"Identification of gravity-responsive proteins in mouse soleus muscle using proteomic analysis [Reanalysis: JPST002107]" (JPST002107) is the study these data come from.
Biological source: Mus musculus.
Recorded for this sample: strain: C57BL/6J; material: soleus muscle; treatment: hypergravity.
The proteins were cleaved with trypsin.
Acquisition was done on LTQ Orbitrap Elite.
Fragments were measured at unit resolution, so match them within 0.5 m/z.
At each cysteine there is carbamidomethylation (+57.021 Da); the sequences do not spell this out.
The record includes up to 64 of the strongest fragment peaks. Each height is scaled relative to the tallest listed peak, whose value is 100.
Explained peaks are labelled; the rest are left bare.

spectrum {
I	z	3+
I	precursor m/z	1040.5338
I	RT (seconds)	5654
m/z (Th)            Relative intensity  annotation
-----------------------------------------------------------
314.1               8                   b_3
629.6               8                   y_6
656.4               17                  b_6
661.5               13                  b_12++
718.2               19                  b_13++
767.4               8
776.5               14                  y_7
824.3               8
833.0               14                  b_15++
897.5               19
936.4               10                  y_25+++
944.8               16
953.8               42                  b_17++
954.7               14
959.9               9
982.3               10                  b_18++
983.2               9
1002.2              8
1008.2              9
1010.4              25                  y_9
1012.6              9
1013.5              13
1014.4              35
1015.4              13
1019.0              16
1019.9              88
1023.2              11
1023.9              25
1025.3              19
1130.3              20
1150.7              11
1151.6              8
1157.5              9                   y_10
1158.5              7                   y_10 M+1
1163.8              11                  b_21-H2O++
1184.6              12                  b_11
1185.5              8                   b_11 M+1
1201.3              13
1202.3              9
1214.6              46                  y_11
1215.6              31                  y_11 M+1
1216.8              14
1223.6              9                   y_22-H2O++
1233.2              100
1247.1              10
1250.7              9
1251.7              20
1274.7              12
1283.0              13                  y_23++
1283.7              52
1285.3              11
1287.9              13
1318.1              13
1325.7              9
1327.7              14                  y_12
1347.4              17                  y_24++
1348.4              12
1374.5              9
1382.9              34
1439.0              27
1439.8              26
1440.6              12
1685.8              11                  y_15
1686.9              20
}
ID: LEALKTPGTWSHITEQIGM(+15.99)FSFTGLNPK, 99%
Modifications: oxidation on M19 | Chemical formula: C142H219N35O42S | Calculated monoisotopic mass: 3118.5798 Da | Precursor error: -0.1 ppm | Matched intensity: 32% | Source protein: Aspartate aminotransferase, cytoplasmic (Got1, P05201) | Location: 342-369 | Stretches of unproven order: L1-A3, P7-S11, T14-E15, F20-S21, T23-K28